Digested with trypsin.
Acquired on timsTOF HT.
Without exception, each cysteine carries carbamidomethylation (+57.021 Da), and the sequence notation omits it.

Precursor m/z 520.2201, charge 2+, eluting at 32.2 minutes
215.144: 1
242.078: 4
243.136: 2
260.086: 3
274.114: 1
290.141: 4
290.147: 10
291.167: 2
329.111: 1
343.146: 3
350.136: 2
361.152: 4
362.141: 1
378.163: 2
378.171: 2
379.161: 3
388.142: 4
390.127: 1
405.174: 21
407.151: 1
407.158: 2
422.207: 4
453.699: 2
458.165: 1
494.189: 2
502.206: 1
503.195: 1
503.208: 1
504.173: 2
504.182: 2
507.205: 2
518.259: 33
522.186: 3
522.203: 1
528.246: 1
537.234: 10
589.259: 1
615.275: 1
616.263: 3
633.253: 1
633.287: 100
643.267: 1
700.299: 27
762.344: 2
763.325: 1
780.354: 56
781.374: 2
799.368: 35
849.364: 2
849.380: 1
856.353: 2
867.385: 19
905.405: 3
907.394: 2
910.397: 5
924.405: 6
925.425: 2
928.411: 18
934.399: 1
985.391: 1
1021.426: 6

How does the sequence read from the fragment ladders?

A neutral mass of 1038.426 Da follows from the precursor at m/z 520.2201 with charge 2+.

y series, read from the C-terminus, beginning at water plus a proton (19.018):
y2 290.147: +271.129 = a gap that could be D + R
y3 405.174: +115.027 = D
y4 518.259: +113.085 = L/I
y5 633.287: +115.028 = D
y6 780.354: +147.067 = F
y7 867.385: +87.031 = S
y8 924.405: +57.020 = G
Last y ion to MH+: 115.03 = tentatively D

Here is the b series, read from the N-terminus and starting from a proton (1.007):
b(n) 260.086: +259.079 = residues not identified by this step
b(n) 407.158: +147.072 = F
b(n) 522.186: +115.028 = D

That gives [115.03 Da]GSFDLD[271.129 Da]; these steps do not settle the rest. Mass does not tell L from I, so L stands for either.

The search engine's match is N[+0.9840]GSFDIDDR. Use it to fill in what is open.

115.03 = N[+0.9840] (calculated 115.027)
271.129 = DR (calculated 271.128)
Peptide mass: 1038.425 Da (calculated).

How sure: 99%
Fragment annotation:
mz,ion
633.29,y5+
780.35,y6+
518.26,y4+
405.17,y3+
867.39,y7+
290.15,y2+
924.41,y8+
242.08,b3-H2O+
522.19,b5+
379.16,a4+
260.09,b3+
616.26,y5-NH3+
453.70,y8-H2O++
504.17,b5-H2O+
407.16,b4+
762.34,y6-H2O+
350.14,SFD internal
494.19,a5+
763.33,y6-NH3+
849.38,y7-H2O+
615.28,y5-H2O+
390.13,b4-NH3+